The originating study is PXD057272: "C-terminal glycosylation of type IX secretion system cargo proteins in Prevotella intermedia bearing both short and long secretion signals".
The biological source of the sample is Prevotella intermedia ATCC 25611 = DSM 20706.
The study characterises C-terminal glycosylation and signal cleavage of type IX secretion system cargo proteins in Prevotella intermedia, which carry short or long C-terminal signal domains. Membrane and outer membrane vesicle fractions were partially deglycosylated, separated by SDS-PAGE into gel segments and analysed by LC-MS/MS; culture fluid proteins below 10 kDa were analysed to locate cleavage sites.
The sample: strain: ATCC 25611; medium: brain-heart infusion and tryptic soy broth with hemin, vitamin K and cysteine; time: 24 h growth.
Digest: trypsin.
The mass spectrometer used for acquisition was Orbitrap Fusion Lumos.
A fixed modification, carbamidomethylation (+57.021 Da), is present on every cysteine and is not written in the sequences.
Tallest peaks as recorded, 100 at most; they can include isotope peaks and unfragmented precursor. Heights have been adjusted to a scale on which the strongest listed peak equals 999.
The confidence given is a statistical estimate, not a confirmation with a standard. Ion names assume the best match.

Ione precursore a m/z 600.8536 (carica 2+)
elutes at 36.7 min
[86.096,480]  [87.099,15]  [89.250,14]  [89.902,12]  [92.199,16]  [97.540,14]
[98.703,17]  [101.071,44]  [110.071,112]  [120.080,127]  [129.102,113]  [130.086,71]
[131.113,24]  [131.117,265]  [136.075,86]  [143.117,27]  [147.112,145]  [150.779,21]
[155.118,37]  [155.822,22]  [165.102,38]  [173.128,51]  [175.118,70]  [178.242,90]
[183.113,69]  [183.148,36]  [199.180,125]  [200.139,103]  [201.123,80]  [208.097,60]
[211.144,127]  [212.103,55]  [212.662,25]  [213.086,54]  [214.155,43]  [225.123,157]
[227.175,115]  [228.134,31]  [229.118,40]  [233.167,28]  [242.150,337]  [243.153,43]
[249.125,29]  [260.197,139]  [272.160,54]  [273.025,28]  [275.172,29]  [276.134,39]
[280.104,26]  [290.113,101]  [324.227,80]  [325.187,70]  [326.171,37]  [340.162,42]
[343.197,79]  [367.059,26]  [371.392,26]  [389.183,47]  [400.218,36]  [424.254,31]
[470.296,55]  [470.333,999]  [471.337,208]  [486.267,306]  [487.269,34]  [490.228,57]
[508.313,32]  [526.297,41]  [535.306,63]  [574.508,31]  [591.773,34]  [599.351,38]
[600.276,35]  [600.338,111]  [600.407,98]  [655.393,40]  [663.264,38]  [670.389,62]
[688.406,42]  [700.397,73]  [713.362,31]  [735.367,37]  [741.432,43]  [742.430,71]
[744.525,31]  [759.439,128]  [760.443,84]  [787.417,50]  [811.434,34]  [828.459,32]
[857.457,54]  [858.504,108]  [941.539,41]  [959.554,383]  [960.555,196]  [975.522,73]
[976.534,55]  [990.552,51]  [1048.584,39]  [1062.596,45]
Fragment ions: 86.10 [Imm-L/I] | 87.10 [Imm-L/I iso1] | 101.07 [Imm-Q] | 129.10 [y1-H2O] | 130.09 [y1-NH3] | 147.11 [y1] | 173.13 [int(TV-CO)] | 183.11 [int(TV-H2O)] | 183.15 [int(PI-CO)] | 199.18 [int(II-CO)] | 201.12 [int(TV)] | 211.14 [int(PI)] | 214.16 [a2] | 225.12 [b2-NH3] | 227.18 [int(II)] | 242.15 [b2] | 243.15 [b2 iso1] | 260.20 [y2] | 272.16 [int(TVA)] | 290.11 [int(AW(diox))] | 324.23 [int(PII)] | 325.19 [b3-H2O] | 326.17 [b3-NH3] | 343.20 [b3] | 389.18 [int(VAW(diox))] | 400.22 [int(QTVA)] | 424.25 [b4-H2O] | 470.33 [y4] | 471.34 [y4 iso1] | 490.23 [int(TVAW(diox))] | 535.31 [y9-H2O++] | 688.41 [y5] | 713.36 [b6-H2O] | 759.44 [y6] | 760.44 [y6 iso1] | 858.50 [y7] | 941.54 [y8-H2O] | 959.55 [y8] | 960.56 [y8 iso1]
Hits:
1. IQTVAW(diox)PIIK | 90%
Modifications: dioxidation on W6 | Formula: C57H93N13O15 | Error: +1.0 ppm | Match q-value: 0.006 | Source protein: Protein translocase subunit SecA (secA, A0A0T7APW0) | Protein positions: 913-922